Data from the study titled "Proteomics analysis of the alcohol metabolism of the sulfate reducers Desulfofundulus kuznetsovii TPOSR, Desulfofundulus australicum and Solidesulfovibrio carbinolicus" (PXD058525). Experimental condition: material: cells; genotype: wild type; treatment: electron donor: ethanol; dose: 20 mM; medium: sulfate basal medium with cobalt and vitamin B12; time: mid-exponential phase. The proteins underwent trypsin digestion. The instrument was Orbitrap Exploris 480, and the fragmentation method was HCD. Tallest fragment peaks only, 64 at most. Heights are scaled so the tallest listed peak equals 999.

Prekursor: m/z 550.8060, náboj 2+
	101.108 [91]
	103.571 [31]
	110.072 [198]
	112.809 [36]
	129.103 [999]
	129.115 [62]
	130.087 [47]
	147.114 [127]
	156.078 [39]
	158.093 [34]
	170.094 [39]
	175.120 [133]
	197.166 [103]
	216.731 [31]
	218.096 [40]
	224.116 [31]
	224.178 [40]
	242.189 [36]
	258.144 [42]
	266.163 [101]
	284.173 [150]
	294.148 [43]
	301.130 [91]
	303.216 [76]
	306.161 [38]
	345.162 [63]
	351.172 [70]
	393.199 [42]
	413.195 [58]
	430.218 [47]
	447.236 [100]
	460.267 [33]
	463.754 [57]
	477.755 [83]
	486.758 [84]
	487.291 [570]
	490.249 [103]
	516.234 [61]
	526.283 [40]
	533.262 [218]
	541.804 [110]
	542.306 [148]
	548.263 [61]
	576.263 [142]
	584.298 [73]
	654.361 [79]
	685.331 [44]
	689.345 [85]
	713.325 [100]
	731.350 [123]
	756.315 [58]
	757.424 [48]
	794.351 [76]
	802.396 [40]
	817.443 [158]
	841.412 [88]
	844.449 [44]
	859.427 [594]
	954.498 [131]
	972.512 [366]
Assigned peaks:
y1 147.114
y2 284.173
y3 447.236
y4 584.298
y6 802.396
y7 859.427
y7^2+ 430.218
y8 972.512
y8^2+ 486.758
b2 242.189
b7 817.443
b8 954.498
b8^2+ 477.755
y1-H2O 129.103
y1-NH3 130.087
y2-H2O 266.163
y6-NH3^2+ 393.199
b2-H2O 224.178
a1 101.108
precursor-H2O^2+ 541.804
int(GAFH) 413.195
imm. H 110.072
precursor-H2O^2+ iso1 542.306
Candidate sequences:
* KLGAFHYHK | 99%
PTMs: none | Calculated mass: 1099.5927 Da | Cleavages seen: 7 of 8 | Protein match: Response regulator (C3Y92_02655, A0A4P6HGV2) | Precursor neutral mass: 1099.597 Da